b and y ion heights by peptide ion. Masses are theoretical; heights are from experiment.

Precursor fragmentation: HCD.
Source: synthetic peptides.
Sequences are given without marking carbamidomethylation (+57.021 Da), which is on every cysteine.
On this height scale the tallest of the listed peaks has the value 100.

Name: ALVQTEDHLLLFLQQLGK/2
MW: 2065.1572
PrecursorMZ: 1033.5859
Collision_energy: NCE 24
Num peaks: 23
204.134 19 y2+
317.218 49 y3+
445.277 41 y4+
573.336 66 y5+
686.420 76 y6+
757.373 16 b7+
827.962 19 y14++
833.488 97 y7+
875.480 51 b15++
891.991 41 y15++
894.432 45 b8+
932.022 62 b16++
941.525 100 y16++
946.572 62 y8+
960.533 14 b17++
1007.516 74 b9+
1059.656 76 y9+
1120.600 74 b10+
1172.740 13 y10+
1233.684 94 b11+
1380.752 63 b12+
1493.836 20 b13+
1621.895 18 b14+

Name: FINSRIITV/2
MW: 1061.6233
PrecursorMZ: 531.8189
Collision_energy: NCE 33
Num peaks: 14
118.086 8 y1+
219.134 29 y2+
261.160 10 b2+
309.672 6 b5++
366.214 2 b6++
375.203 1 b3+
601.403 2 y5+
618.336 16 b5+
688.435 11 y6+
731.420 17 b6+
802.478 100 y7+
844.504 18 b7+
915.562 10 y8+
945.552 4 b8+

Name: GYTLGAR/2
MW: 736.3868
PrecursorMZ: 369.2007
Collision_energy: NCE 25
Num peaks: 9
175.119 8 y1+
208.634 5 y4++
221.092 22 b2+
246.156 3 y2+
259.158 3 y5++
303.178 68 y3+
322.140 11 b3+
416.262 49 y4+
517.309 100 y5+

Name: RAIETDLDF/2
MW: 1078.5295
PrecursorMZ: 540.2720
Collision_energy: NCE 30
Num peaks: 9
166.086 98 y1+
228.146 2 b2+
281.113 39 y2+
341.230 7 b3+
470.272 15 b4+
571.320 9 b5+
686.347 100 b6+
799.431 40 b7+
914.458 87 b8+

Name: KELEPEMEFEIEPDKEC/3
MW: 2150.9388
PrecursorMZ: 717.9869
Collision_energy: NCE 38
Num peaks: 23
179.048 39 y1+
258.145 17 b2+
308.091 8 y2+
324.637 25 y5++
371.229 11 b3+
436.186 39 y3+
493.729 2 b8++
500.271 32 b4+
551.213 25 y4+
567.263 2 b9++
597.324 2 b5+
648.266 100 y5+
726.367 23 b6+
777.308 8 y6+
778.318 3 y12++
857.407 15 b7+
890.392 6 y7+
986.450 29 b8+
987.456 12 b16++
1019.435 2 y8+
1133.518 10 b9+
1166.503 1 y9+
1262.561 12 b10+

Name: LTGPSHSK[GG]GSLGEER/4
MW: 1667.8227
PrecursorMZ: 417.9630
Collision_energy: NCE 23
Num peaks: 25
175.119 3 y1+
215.139 21 b2+
245.616 5 y4++
302.158 4 y5++
304.162 14 y2+
345.674 1 y6++
393.875 3 b11+++
405.202 4 y10+++
433.204 12 y3+
434.213 3 y11+++
466.564 31 y12+++
485.571 100 y13+++
490.226 75 y4+
495.254 2 y8++
519.253 94 y14+++
533.767 9 b10++
538.770 7 y9++
590.309 1 b11++
603.310 12 y5+
607.300 3 y10++
650.816 6 y11++
690.342 7 y6+
699.342 22 y12++
727.853 10 y13++
747.363 10 y7+

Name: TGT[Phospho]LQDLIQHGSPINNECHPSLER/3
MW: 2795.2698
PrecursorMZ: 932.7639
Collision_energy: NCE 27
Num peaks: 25
175.119 29 y1+
340.090 18 b3+
369.698 10 y6++
449.714 15 y7++
453.174 14 b4+
571.256 12 y9++
581.233 11 b5+
601.330 100 y5+
628.278 33 y10++
696.260 11 b6+
733.346 86 y12++
738.389 26 y6+
776.862 15 y13++
805.373 58 y14++
873.902 59 y15++
898.420 40 y7+
937.932 49 y16++
994.474 59 y17++
1027.463 15 y8+
1051.016 36 y18++
1108.529 46 y19++
1141.505 14 y9+
1172.559 35 y20++
1187.546 14 b10+
1255.548 23 y10+

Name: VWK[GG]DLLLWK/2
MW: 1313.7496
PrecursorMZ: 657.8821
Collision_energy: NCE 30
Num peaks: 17
147.113 24 y1+
286.155 35 b2+
333.192 44 y2+
446.276 23 y3+
515.308 10 y7++
528.293 20 b3+
559.360 12 y4+
608.348 100 y8++
643.320 3 b4+
672.444 12 y5+
756.404 5 b5+
787.471 49 y6+
869.488 11 b6+
982.572 17 b7+
1029.609 95 y7+
1168.651 7 b8+
1215.688 11 y8+

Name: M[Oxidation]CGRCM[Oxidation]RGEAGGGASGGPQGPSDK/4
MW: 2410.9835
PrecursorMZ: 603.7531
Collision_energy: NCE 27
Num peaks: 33
147.113 4 y1+
262.140 3 y2+
349.172 3 y3+
364.682 78 y7++
393.193 29 y8++
421.704 14 y9++
446.225 19 y4+
452.507 2 b12+++
465.220 20 y10++
471.514 12 b13+++
495.193 7 b14+++
503.246 56 y5+
524.204 12 b15+++
543.211 4 b16+++
562.218 7 b17+++
594.569 3 b18+++
621.236 1 b10++
631.305 9 y6+
637.256 1 b19+++
649.746 3 b11++
656.263 7 b20+++
678.257 8 b12++
706.768 65 b13++
728.357 46 y7+
742.286 100 b14++
785.379 21 y8+
785.802 32 b15++
814.313 33 b16++
842.400 33 y9+
842.824 82 b17++
929.432 13 y10+
955.380 3 b19++
983.890 2 b20++